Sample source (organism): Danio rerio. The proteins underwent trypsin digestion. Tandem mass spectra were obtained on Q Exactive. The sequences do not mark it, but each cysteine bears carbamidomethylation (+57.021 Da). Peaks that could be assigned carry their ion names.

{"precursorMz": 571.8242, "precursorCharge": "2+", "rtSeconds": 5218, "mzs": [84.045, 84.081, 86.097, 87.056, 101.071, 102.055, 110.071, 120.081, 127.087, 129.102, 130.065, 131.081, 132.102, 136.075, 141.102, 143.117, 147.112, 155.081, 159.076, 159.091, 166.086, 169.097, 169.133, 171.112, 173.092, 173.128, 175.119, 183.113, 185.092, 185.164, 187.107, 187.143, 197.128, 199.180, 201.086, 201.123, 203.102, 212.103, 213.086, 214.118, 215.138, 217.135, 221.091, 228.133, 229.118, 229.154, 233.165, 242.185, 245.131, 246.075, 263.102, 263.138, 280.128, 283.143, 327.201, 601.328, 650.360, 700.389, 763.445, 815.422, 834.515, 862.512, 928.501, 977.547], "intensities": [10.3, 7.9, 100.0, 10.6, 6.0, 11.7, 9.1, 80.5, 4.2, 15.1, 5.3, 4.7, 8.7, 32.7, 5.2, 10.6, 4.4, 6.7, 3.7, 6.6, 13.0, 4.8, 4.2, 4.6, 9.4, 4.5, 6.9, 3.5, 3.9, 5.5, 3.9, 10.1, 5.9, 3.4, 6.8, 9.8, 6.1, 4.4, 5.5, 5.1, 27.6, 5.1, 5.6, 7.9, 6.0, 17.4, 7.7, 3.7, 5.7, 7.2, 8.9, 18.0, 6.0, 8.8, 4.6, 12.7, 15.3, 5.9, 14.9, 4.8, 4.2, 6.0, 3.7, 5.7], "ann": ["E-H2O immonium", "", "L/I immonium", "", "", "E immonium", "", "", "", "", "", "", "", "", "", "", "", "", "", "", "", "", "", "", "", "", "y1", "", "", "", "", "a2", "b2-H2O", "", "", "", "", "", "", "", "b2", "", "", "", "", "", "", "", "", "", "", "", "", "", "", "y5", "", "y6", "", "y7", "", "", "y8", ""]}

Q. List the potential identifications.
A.
#1 LTLDVPSELR (firm)

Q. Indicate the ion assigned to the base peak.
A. The ion L/I immonium gives the peak at m/z 86.097; it corresponds to the immonium ion of leucine or isoleucine.

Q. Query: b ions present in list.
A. b2.